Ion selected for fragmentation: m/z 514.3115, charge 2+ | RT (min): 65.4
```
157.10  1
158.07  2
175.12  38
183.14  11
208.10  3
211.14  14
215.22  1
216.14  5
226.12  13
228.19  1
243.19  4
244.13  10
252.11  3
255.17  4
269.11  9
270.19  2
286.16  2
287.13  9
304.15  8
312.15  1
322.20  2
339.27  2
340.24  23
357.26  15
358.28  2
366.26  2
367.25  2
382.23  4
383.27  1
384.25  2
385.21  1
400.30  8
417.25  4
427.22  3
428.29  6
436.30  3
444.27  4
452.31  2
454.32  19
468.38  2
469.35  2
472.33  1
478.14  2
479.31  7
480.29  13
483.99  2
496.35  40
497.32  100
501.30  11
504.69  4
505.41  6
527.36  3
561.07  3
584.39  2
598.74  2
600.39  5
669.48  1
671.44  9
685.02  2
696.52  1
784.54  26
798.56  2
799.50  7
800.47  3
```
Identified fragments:
  216.14 a(2)+
  226.12 b(2)-H2O+
  243.19 y(2)-NH3+
  244.13 b(2)+
  340.24 b(3)-NH3+
  357.26 b(3)+
  358.28 b(3)+ isotope
  400.30 a(4)+
  427.22 y(4)-NH3+
  428.29 b(4)+
  444.27 y(4)+
  501.30 y(5)+
  505.41 precursor-H2O++
  527.36 b(5)+
  584.39 b(6)+
  600.39 y(6)+
  671.44 y(7)+
  784.54 y(8)+
Top hit: [+57.0215]-SVIAVGPSLK
How sure: likely

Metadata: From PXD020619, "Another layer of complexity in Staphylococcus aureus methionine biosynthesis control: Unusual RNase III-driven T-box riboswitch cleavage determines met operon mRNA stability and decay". Organism: Staphylococcus aureus subsp. aureus str. Newman. Sample details: strain: Newman; material: cells; medium: chemically defined medium without methionine; treatment: methionine addition after methionine deprivation; dose: 10 mM methionine; time: 240 min after methionine addition; method: Orbitrap Elite, label-free. Protease used: trypsin. MS/MS fragmentation: CID. Fragments were measured at unit resolution, so match them within 0.5 m/z.